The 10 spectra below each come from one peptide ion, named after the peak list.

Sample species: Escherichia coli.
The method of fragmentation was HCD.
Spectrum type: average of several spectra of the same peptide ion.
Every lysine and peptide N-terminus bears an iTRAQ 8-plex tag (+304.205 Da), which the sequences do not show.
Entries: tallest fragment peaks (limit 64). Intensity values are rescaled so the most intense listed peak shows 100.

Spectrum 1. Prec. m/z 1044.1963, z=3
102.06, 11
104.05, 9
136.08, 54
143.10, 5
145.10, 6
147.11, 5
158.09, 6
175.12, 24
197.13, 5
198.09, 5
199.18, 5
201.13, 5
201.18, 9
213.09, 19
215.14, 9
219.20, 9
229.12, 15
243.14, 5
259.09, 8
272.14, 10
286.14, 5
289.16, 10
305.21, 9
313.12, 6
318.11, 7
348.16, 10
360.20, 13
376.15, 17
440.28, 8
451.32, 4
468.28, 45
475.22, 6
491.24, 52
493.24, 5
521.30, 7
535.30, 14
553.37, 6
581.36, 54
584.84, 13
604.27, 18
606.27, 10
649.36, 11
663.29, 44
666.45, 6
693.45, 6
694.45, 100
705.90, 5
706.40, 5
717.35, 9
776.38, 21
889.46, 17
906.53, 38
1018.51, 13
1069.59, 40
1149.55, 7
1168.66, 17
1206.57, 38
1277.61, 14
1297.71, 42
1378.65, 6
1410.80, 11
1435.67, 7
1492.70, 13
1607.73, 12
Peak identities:
| m/z | ion |
|---|---|
| 102.06 | immonium E |
| 104.05 | immonium M |
| 136.08 | immonium Y |
| 158.09 | y1-NH3 |
| 175.12 | y1 |
| 201.13 | internal-VE-CO |
| 213.09 | internal-PD |
| 215.14 | internal-EI-CO |
| 229.12 | internal-VE |
| 243.14 | internal-EI |
| 272.14 | y2-NH3 |
| 286.14 | internal-LDG |
| 289.16 | y2 |
| 305.21 | whole tag |
| 318.11 | internal-GME |
| 360.20 | y3 |
| 376.15 | internal-PDY |
| 440.28 | a1 |
| 468.28 | b1 |
| 475.22 | internal-PDYV |
| 491.24 | y4 |
| 553.37 | a2 |
| 581.36 | b2 |
| 604.27 | internal-PDYVE |
| 606.27 | y5 |
| 663.29 | y6 |
| 666.45 | a3 |
| 694.45 | b3 |
| 717.35 | internal-PDYVEI |
| 776.38 | y7 |
| 889.46 | y8 |
| 906.53 | b5 |
| 1018.51 | y9 |
| 1069.59 | b6 |
| 1149.55 | y10 |
| 1168.66 | b7 |
| 1206.57 | y11 |
| 1277.61 | y12 |
| 1297.71 | b8 |
| 1378.65 | y13 |
| 1410.80 | b9 |
| 1435.67 | y14 |
| 1492.70 | y15 |
| 1607.73 | y16 |
Possible peptides:
1. YILPDYVEILDGGTAGMELLGDMANR (confident, 99%)
Protein's organism: Escherichia coli

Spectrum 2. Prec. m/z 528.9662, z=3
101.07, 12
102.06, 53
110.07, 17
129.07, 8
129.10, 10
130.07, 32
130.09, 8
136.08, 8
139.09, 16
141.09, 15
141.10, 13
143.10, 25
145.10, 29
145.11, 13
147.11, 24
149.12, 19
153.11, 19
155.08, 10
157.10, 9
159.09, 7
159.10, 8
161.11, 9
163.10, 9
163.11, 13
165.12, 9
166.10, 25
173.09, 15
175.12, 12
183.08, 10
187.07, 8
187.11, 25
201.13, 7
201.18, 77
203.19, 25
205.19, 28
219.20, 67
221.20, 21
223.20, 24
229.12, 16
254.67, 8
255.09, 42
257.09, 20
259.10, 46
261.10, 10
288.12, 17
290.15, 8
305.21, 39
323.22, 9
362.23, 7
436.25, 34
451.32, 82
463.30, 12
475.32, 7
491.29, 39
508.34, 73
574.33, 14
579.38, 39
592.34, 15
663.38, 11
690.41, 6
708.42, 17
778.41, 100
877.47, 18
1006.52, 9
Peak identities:
| m/z | ion |
|---|---|
| 102.06 | immonium E |
| 159.09 | immonium W |
| 254.67 | y2 2+ |
| 288.12 | internal-TAD |
| 305.21 | whole tag |
| 451.32 | y1 |
| 463.30 | a1 |
| 491.29 | b1 |
| 508.34 | y2 |
| 574.33 | b2-H2O |
| 579.38 | y3 |
| 592.34 | b2 |
| 663.38 | b3 |
| 690.41 | y4-H2O |
| 708.42 | y4 |
| 778.41 | b4 |
| 877.47 | b5 |
| 1006.52 | b6 |
Possible peptides:
1. WTADVEAGK (confident, 99%)
Protein's organism: Escherichia coli

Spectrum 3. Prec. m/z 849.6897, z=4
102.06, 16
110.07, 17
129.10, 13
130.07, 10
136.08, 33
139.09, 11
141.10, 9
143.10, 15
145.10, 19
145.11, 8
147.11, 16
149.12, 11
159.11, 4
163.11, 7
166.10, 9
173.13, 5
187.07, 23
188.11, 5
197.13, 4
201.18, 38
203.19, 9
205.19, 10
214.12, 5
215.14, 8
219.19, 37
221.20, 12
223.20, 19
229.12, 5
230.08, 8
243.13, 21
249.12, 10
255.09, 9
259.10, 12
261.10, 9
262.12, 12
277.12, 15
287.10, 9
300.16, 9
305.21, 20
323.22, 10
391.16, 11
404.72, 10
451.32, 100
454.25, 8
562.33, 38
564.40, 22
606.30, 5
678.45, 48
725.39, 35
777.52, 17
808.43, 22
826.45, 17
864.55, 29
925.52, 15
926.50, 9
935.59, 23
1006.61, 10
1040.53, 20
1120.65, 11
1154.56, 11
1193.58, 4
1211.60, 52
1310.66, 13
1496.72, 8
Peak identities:
| m/z | ion |
|---|---|
| 102.06 | immonium E |
| 136.08 | immonium Y |
| 187.07 | internal-GE |
| 214.12 | internal-VN |
| 215.14 | internal-EL-CO |
| 230.08 | internal-DGG |
| 243.13 | internal-EL |
| 249.12 | internal-EF-CO |
| 262.12 | internal-NF |
| 277.12 | internal-EF |
| 287.10 | internal-DGGG |
| 300.16 | internal-GEL |
| 305.21 | whole tag |
| 391.16 | internal-FEN |
| 451.32 | y1 |
| 562.33 | b2 |
| 564.40 | y2 |
| 678.45 | y3 |
| 725.39 | b3 |
| 777.52 | y4 |
| 808.43 | b4-H2O |
| 826.45 | b4 |
| 864.55 | y5 |
| 925.52 | b5 |
| 935.59 | y6 |
| 1006.61 | y7 |
| 1040.53 | b6 |
| 1120.65 | y8 |
| 1154.56 | b8 |
| 1193.58 | b9-H2O |
| 1211.60 | b9 |
| 1310.66 | b10 |
| 1496.72 | b12 |
Possible peptides:
1. WAYTVDGGGVGELEFENFNAASVNIK (confident, 99%)
Protein's organism: Escherichia coli

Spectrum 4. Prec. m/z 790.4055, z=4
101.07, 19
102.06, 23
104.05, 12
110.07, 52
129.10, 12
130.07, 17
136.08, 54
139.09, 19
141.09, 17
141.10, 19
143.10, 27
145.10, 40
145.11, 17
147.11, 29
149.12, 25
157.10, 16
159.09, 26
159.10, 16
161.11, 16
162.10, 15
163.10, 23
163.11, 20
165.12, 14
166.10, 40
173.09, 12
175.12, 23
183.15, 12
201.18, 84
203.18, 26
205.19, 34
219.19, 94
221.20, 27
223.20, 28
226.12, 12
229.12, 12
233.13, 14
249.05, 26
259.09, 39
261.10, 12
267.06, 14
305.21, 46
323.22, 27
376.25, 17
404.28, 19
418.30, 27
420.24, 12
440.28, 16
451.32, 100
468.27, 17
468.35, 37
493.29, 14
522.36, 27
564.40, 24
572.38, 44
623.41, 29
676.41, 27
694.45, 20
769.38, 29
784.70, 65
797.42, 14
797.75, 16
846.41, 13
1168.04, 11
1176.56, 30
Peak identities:
| m/z | ion |
|---|---|
| 102.06 | immonium E |
| 136.08 | immonium Y |
| 159.09 | immonium W |
| 305.21 | whole tag |
| 440.28 | a1 |
| 451.32 | y1 |
| 468.27 | b1 |
| 522.36 | y2 |
| 623.41 | y3 |
| 694.45 | y4 |
| 769.38 | b3 |
| 784.70 | b16 3+ |
| 797.42 | y18 3+ |
| 797.75 | y18 3+ M+1 |
| 1168.04 | b16-NH3 2+ |
| 1176.56 | b16 2+ |
Possible peptides:
1. YWDDRDTPRPESWVEDIATAK (probable, 90%)
Protein's organism: Escherichia coli

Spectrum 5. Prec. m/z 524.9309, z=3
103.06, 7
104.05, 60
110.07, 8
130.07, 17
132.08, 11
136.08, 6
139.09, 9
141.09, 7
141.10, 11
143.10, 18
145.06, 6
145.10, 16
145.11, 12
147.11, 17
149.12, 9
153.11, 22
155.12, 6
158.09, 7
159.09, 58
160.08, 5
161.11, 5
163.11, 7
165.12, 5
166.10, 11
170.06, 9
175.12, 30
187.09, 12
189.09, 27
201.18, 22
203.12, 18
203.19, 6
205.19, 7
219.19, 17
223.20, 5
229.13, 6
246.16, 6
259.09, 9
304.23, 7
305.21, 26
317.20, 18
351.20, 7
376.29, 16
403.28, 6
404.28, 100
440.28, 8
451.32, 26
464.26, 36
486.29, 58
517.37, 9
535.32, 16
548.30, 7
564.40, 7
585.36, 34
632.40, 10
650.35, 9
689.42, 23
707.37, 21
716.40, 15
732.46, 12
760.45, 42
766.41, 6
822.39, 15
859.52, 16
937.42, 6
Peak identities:
| m/z | ion |
|---|---|
| 104.05 | immonium M |
| 158.09 | y1-NH3 |
| 159.09 | immonium W |
| 175.12 | y1 |
| 229.13 | y2-NH3 |
| 246.16 | y2 |
| 305.21 | whole tag |
| 317.20 | y3 |
| 376.29 | a1 |
| 404.28 | b1 |
| 464.26 | y4 |
| 535.32 | b2 |
| 650.35 | y5 |
| 707.37 | y6 |
| 822.39 | y7 |
| 937.42 | y8 |
Possible peptides:
1. VMTDN[Deamidated]GWFAAR (confident, 99%)
Protein's organism: Escherichia coli

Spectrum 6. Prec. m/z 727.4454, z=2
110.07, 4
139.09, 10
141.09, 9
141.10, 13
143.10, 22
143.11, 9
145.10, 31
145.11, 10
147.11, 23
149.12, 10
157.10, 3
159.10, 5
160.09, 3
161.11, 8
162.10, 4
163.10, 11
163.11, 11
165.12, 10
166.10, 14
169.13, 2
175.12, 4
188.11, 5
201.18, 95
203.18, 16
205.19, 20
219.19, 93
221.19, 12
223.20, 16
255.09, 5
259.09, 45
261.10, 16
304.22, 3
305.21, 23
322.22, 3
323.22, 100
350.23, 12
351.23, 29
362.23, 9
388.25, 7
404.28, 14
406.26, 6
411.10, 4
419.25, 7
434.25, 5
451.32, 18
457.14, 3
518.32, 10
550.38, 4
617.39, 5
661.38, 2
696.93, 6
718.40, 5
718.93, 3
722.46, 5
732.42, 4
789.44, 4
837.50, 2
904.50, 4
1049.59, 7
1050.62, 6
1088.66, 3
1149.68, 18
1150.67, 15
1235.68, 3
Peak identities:
| m/z | ion |
|---|---|
| 305.21 | whole tag |
| 404.28 | b1 |
| 419.25 | y5 2+ |
| 451.32 | y1 |
| 518.32 | b2 |
| 617.39 | b3 |
| 718.93 | prec-NH3 2+ |
| 722.46 | y4 |
| 732.42 | b4 |
| 789.44 | b5 |
| 837.50 | y5 |
| 1050.62 | y7 |
Possible peptides:
1. VNVDGTLK (probable, 90%)
Protein's organism: Escherichia coli

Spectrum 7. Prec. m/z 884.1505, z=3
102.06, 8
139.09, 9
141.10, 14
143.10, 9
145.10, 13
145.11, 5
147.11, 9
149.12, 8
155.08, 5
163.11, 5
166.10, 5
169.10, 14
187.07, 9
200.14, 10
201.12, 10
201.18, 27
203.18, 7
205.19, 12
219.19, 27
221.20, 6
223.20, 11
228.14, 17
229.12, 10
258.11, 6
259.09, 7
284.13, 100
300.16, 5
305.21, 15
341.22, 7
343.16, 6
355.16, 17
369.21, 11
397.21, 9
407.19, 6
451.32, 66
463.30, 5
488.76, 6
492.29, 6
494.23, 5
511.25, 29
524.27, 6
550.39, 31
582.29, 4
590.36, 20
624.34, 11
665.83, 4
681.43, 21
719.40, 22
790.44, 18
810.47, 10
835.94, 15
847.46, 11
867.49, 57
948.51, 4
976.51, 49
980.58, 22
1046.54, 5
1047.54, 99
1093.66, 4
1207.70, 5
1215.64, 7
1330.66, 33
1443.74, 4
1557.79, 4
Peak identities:
| m/z | ion |
|---|---|
| 102.06 | immonium E |
| 141.10 | internal-AP-CO |
| 169.10 | internal-AP |
| 187.07 | internal-GE |
| 200.14 | internal-IN-CO |
| 201.12 | internal-VE-CO |
| 228.14 | internal-IN |
| 229.12 | internal-VE |
| 258.11 | internal-EAG |
| 284.13 | internal-PAD |
| 300.16 | internal-VEA |
| 305.21 | whole tag |
| 341.22 | y3 2+ |
| 343.16 | internal-DIN |
| 355.16 | internal-GEAP |
| 397.21 | internal-PADI |
| 451.32 | y1 |
| 463.30 | a1 |
| 511.25 | internal-PADIN |
| 550.39 | y2 |
| 590.36 | b2 |
| 624.34 | internal-PADINL |
| 681.43 | y3 |
| 719.40 | b3 |
| 790.44 | b4 |
| 810.47 | y4 |
| 847.46 | b5 |
| 867.49 | y5 |
| 948.51 | a6 |
| 976.51 | b6 |
| 980.58 | y6 |
| 1047.54 | b7 |
| 1093.66 | y7 |
| 1207.70 | y8 |
| 1215.64 | b9 |
| 1330.66 | b10 |
| 1443.74 | b11 |
| 1557.79 | b12 |
Possible peptides:
1. WVEAGEAPADINLLGEMVK (confident, 99%)
Protein's organism: Escherichia coli

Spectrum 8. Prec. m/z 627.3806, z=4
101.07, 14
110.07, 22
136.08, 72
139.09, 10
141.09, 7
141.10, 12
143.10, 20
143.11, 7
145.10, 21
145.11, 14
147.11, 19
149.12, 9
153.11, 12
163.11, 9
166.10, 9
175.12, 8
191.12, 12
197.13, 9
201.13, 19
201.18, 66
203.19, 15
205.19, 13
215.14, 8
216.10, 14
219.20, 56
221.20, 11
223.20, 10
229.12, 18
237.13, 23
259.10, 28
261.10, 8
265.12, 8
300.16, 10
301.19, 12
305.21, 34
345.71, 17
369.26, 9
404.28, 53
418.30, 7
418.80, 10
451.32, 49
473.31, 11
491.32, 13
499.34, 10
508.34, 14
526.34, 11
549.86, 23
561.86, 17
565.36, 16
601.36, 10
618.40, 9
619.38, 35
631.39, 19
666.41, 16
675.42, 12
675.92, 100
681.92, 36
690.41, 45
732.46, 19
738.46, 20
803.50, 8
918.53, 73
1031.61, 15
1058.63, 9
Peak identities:
| m/z | ion |
|---|---|
| 101.07 | immonium Q |
| 136.08 | immonium Y |
| 300.16 | internal-ALD |
| 305.21 | whole tag |
| 404.28 | b1 |
| 451.32 | y1 |
| 473.31 | b2-H2O |
| 491.32 | b2 |
| 499.34 | y3 2+ |
| 549.86 | y4 2+ |
| 601.36 | b3-H2O |
| 619.38 | b3 |
| 631.39 | y5 2+ |
| 681.92 | y6 2+ |
| 690.41 | b4 |
| 738.46 | y7 2+ |
| 803.50 | b5 |
| 918.53 | b6 |
| 1031.61 | b7 |
Possible peptides:
1. VSQALDILTYTNKK (confident, 98%)
Protein's organism: Escherichia coli

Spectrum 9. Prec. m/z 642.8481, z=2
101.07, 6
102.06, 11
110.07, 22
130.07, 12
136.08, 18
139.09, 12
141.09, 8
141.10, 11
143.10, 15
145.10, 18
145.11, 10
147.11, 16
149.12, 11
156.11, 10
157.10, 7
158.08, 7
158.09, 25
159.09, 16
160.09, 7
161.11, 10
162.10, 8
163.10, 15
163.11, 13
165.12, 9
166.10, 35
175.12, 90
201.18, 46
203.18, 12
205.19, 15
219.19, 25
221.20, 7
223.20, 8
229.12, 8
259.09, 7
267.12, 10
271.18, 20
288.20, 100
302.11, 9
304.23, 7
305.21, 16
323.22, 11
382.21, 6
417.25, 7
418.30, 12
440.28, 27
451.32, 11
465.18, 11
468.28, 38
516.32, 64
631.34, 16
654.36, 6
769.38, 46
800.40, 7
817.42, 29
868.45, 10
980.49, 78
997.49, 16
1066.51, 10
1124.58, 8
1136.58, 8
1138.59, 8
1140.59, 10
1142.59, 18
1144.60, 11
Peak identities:
| m/z | ion |
|---|---|
| 102.06 | immonium E |
| 136.08 | immonium Y |
| 158.09 | y1-NH3 |
| 159.09 | immonium W |
| 175.12 | y1 |
| 229.12 | internal-VE |
| 271.18 | y2-NH3 |
| 288.20 | y2 |
| 302.11 | internal-WD |
| 305.21 | whole tag |
| 417.25 | y3 |
| 440.28 | a1 |
| 468.28 | b1 |
| 516.32 | y4 |
| 631.34 | y5 |
| 654.36 | b2 |
| 769.38 | b3 |
| 800.40 | y6-NH3 |
| 817.42 | y6 |
| 868.45 | b4 |
| 997.49 | b5 |
Possible peptides:
1. YWDVELR (confident, 99%)

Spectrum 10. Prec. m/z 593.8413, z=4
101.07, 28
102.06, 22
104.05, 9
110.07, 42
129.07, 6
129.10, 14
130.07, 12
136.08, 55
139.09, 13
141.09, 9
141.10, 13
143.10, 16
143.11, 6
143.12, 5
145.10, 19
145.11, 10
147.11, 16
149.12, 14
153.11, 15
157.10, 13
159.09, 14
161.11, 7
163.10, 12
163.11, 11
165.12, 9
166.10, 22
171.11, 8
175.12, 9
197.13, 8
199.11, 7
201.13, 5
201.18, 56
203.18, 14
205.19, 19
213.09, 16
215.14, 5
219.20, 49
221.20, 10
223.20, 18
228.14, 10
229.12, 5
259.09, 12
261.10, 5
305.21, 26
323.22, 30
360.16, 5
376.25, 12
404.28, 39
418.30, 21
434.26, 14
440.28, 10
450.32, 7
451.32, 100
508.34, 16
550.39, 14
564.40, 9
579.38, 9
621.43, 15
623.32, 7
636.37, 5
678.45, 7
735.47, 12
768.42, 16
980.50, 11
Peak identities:
| m/z | ion |
|---|---|
| 101.07 | immonium Q |
| 136.08 | immonium Y |
| 228.14 | internal-LGG |
| 305.21 | whole tag |
| 360.16 | internal-PDF |
| 404.28 | b1 |
| 451.32 | y1 |
| 550.39 | y2 |
| 621.43 | y3 |
| 636.37 | b3-H2O |
| 678.45 | y4 |
| 735.47 | y5 |
| 768.42 | b4 |
| 980.50 | b6 |
Possible peptides:
1. VYSNPDFIGVQLGGAVK (confident, 99%)
Protein's organism: Escherichia coli